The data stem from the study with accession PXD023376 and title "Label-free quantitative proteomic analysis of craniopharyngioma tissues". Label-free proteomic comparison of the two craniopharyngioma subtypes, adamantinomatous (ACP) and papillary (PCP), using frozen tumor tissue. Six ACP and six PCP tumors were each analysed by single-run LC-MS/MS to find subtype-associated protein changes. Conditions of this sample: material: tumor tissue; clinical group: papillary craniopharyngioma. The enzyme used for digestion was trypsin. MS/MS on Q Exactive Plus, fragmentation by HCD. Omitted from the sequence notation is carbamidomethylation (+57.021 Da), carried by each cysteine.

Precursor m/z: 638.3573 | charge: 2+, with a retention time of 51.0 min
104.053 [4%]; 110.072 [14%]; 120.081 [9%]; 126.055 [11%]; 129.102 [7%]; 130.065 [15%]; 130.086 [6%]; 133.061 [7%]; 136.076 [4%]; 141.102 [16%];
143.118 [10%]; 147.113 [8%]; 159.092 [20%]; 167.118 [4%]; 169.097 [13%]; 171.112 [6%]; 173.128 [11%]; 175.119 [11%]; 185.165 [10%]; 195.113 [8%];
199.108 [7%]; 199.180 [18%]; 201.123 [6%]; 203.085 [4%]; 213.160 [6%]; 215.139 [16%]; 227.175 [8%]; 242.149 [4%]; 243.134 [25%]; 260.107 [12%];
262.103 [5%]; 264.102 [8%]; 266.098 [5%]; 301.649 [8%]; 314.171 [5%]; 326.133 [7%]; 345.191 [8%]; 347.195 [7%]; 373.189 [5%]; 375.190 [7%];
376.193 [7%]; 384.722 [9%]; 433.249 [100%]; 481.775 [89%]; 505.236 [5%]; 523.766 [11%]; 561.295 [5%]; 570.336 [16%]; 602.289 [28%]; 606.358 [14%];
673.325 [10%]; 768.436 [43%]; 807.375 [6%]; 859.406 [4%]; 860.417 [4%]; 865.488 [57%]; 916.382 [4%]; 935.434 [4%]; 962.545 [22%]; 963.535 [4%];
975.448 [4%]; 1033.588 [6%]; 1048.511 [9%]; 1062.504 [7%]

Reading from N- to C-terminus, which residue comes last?
Arginine (R).

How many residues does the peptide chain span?
Residues: 12.

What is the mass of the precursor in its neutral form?
1274.700 Da; that is (m/z − 1.00728) times 2.

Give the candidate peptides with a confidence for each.
LEAPPPTPGQLR (prob. 99%)

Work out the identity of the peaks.
y1 +R 175.119; y5 570.336; y7 +PT 768.436; y7^2 384.722; y8 +P 865.488; y8^2 433.249; y9 +P 962.545; y9^2 481.775; y10 +A 1033.588; b2 +LE 243.134; b3 +A 314.171; a2 215.139; int. AP-CO 141.102; int. PP-CO 167.118; int. AP 169.097; int. PT-CO 171.112; int. PP 195.113; int. PT 199.108; int. QL 242.149

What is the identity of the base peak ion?
The peak at m/z 433.249 belongs to y8^2, i.e. the last 8 residues (PPTPGQLR), charge 2+.

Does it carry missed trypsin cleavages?
None present.